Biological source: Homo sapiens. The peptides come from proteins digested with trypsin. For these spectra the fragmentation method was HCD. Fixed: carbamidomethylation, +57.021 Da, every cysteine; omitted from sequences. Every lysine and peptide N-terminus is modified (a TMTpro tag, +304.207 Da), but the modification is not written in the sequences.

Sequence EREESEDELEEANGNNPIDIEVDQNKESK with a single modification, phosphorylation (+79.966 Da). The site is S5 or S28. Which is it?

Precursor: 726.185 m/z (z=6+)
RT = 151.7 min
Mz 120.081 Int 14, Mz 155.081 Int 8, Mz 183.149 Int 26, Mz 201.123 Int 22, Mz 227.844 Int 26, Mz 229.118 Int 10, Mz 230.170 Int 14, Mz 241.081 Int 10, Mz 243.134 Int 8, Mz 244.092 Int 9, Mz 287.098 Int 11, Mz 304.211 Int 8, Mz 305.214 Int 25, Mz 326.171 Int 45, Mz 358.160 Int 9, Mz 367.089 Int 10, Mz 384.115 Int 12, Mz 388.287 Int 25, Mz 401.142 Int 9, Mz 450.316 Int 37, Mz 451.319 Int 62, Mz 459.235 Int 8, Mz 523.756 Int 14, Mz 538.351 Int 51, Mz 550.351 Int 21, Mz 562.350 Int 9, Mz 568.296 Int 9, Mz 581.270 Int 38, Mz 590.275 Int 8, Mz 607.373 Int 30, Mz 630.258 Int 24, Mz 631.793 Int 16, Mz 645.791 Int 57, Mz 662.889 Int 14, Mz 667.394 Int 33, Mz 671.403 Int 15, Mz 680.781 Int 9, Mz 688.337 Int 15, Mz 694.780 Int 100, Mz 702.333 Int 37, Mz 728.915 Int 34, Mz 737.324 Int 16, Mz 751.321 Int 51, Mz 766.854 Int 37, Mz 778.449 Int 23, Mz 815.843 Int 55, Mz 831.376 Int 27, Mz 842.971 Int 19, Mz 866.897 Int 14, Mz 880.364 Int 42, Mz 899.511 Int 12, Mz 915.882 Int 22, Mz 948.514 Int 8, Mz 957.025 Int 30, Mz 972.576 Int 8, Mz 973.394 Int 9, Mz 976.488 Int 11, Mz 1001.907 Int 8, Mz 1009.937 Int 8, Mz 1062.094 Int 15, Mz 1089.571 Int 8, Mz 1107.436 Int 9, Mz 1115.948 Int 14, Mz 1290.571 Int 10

site: S5 | peptide: EREES(ph)EDELEEANGNNPIDIEVDQNKESK. Ion evidence (y2 at 538.351, b8 2+ at 694.780 and b10 2+ at 815.843) fits S5, not S28.

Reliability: confident
What each peak is: 451.319 y1 | 538.351 y2 | 667.394 y3 | 550.351 y4 2+ | 607.373 y5 2+ | 671.403 y6 2+ | 728.915 y7 2+ | 778.449 y8 2+ | 842.971 y9 2+ | 899.511 y10 2+ | 957.025 y11 2+ | 1062.094 y13 2+ | 630.258 b7 2+ | 694.780 b8 2+ | 751.321 b9 2+ | 815.843 b10 2+ | 880.364 b11 2+ | 915.882 b12 2+ | 662.889 y6-NH3 2+ | 948.514 y11-NH3 2+ | 459.235 b5-H3PO4 2+ | 523.756 b6-H3PO4 2+ | 581.270 b7-H3PO4 2+ | 1290.571 b8-H3PO4 | 645.791 b8-H3PO4 2+ | 702.333 b9-H3PO4 2+ | 766.854 b10-H3PO4 2+ | 831.376 b11-H3PO4 2+ | 866.897 b12-H3PO4 2+ | 201.123 int. ID-CO | 229.118 int. ID | 243.134 int. EL | 244.092 int. DQ | 326.171 int. PID | 358.160 int. DEL | 562.350 int. KE | 568.296 int. PIDIE | 305.214 cleaved tag